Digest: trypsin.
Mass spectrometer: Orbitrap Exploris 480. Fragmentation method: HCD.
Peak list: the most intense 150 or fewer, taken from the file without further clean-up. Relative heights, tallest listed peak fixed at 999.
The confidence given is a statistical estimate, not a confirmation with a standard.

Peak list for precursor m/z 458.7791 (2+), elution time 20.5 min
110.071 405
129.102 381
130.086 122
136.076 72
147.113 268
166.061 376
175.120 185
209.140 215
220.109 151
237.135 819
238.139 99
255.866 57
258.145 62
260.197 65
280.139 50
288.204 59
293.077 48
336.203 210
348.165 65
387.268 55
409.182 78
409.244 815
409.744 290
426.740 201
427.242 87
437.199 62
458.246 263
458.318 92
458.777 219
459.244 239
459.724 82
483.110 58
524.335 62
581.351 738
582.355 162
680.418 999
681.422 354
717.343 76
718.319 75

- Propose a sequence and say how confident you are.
  VHVGHVIR
Probability correct: 0.99

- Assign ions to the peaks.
  680.418 (y6) | 237.135 (b2) | 409.244 (y7++) | 581.351 (y5) | 110.071 (H immonium) | 681.422 (y6 iso1) | 409.744 (y7++ iso1) | 458.777 (prec++) | 209.140 (a2) | 336.203 (b3) | 175.120 (y1) | 582.355 (y5 iso1) | 238.139 (b2 iso1) | 524.335 (y4) | 288.204 (y2) | 387.268 (y3)

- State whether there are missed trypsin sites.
  Missed sites: 0.

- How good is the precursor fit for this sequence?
  The calculated value is m/z 458.7774, and the resulting error is +3.7 ppm.